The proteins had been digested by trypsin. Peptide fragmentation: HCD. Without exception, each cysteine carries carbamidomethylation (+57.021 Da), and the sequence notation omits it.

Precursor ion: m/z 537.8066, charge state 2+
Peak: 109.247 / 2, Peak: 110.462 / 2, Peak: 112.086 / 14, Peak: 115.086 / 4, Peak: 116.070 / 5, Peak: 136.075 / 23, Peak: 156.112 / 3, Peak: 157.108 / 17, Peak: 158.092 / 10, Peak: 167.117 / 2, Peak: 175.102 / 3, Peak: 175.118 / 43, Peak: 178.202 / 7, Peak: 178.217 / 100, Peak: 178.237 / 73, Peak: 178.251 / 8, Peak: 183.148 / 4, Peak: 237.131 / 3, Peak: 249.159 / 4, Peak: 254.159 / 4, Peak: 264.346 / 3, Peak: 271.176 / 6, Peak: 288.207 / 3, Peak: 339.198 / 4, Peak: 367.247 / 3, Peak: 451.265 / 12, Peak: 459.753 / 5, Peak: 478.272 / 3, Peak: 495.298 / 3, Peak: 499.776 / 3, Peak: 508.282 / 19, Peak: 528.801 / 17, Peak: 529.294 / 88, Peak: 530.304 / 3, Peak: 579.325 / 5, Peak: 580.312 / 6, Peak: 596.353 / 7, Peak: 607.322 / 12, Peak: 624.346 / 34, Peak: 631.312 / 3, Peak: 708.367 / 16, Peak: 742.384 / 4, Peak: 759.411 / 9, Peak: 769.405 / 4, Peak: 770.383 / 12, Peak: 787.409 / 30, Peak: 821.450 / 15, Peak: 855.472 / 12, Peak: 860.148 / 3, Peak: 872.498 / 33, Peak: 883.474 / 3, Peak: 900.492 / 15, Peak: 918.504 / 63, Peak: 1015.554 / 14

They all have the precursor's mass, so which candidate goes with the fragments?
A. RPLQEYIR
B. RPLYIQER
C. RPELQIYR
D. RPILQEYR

Choice A (RPLQEYIR). For the b and y ions, the match counts are 14 for A, 9 for B, 9 for C and 8 for D.

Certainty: 0.99
Fragment assignments: precursor-NH3++ = 529.294, y7+ = 918.504, y1+ = 175.118, b5+ = 624.346, a7+ = 872.498, b6+ = 787.409, Imm-Y = 136.075, y1-H2O+ = 157.108, precursor-H2O++ = 528.801, y5+ = 708.367, y6+ = 821.450, b7+ = 900.492, Imm-R-NH3 = 112.086, b5-NH3+ = 607.322, b6-NH3+ = 770.383, y3+ = 451.265, y1-NH3+ = 158.092, a6+ = 759.411, a5+ = 596.353, y2-NH3+ = 271.176, y4+ = 580.312, y7++ = 459.753, b2+ = 254.159, b6-H2O+ = 769.405, PLQEY internal = 631.312, b3+ = 367.247, y2+ = 288.207, b2-NH3+ = 237.131, b7-NH3+ = 883.474, b4+ = 495.298, b4-NH3+ = 478.272